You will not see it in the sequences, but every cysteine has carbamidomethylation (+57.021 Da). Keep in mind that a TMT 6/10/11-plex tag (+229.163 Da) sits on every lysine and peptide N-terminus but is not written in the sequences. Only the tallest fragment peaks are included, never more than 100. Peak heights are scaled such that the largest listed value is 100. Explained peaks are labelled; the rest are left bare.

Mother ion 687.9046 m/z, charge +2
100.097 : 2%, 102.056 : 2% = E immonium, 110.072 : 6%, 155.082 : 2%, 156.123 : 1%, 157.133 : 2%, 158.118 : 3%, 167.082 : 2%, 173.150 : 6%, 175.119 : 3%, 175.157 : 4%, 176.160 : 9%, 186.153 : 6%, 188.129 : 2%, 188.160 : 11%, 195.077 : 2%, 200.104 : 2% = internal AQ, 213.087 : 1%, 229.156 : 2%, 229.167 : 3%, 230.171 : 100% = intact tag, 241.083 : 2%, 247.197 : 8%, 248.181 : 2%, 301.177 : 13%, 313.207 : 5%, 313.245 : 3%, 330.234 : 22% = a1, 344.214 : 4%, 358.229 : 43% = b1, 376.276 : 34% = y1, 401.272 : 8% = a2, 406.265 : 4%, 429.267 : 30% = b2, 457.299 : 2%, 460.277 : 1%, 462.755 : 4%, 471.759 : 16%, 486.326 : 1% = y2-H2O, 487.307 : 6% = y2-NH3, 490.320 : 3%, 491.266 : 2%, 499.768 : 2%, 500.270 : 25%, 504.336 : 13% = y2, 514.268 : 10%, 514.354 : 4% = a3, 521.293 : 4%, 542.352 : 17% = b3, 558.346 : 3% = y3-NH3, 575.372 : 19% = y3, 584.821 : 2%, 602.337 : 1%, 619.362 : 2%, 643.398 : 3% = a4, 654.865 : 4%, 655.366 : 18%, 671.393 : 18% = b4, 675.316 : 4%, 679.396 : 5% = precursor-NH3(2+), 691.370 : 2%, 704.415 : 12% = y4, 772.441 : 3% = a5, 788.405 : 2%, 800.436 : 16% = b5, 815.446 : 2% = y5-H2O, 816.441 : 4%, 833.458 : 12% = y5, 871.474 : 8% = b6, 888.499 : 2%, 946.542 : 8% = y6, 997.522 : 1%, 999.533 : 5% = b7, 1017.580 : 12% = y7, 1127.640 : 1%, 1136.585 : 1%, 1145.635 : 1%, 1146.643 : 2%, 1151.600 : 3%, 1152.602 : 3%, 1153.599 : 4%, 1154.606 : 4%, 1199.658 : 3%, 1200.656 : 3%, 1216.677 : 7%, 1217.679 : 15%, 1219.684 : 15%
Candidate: QALEEAQK, probability 99%
Chemical formula: C54[13C]8H105N13[15N]2O19; Monoisotopic mass: 1373.7920 Da; Precursor error: +1.9 ppm; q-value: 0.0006; Neutral mass: 1373.795 Da; Residues the ladder does not order: none

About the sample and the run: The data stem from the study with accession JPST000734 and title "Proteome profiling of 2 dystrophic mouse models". Organism of origin: Mus musculus. The sample: strain: C57BL/6 background; material: tibialis anterior muscle; health: mixed: healthy and Duchenne muscular dystrophy models; time: 16 weeks of age; multiplexed genotypes: wild type, mdx, mdx52 (3 mice each); fraction: IEF fraction 52. The protein sample was treated with trypsin for digestion. Peptides were fragmented with HCD and the spectra were recorded on Q Exactive.